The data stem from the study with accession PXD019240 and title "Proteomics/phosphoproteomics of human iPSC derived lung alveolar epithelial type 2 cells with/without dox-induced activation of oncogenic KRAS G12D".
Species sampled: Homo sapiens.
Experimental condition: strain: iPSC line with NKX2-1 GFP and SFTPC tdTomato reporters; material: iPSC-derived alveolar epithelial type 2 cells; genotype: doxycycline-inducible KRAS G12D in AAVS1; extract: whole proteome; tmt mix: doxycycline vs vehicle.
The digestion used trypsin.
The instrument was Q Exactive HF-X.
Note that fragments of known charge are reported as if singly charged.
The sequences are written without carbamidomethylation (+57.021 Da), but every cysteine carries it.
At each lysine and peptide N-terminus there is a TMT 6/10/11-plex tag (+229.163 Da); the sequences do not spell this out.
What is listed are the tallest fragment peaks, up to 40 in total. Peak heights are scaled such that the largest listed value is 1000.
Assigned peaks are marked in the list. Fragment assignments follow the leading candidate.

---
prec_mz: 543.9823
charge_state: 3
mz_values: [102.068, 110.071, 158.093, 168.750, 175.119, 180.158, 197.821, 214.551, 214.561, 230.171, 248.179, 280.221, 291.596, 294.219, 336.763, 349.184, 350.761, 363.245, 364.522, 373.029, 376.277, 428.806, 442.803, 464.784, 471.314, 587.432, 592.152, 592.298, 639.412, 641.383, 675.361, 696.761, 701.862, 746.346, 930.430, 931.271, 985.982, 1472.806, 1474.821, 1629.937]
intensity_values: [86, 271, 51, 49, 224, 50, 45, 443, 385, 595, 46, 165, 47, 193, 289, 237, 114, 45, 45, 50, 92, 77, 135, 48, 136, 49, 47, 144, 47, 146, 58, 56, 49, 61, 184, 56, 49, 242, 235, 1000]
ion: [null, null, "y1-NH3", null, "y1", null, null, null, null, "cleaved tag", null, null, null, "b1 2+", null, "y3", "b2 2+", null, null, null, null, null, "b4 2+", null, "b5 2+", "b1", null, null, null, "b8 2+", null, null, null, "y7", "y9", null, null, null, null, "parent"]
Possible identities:
- KLPSGPQDSSR	99%
Modifications: only the fixed ones; Chemical formula: C64[13C]8H122N18[15N]2O22; Theoretical neutral mass: 1628.9252 Da; Precursor mass error: -0.1 ppm; Share of listed intensity explained: 49%; Bond coverage: 6 of 10; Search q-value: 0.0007; From protein: USP6 N-terminal-like protein (USP6NL, Q92738); Taxon: Homo sapiens; Residues the ladder does not order: P3-S4, P6-D8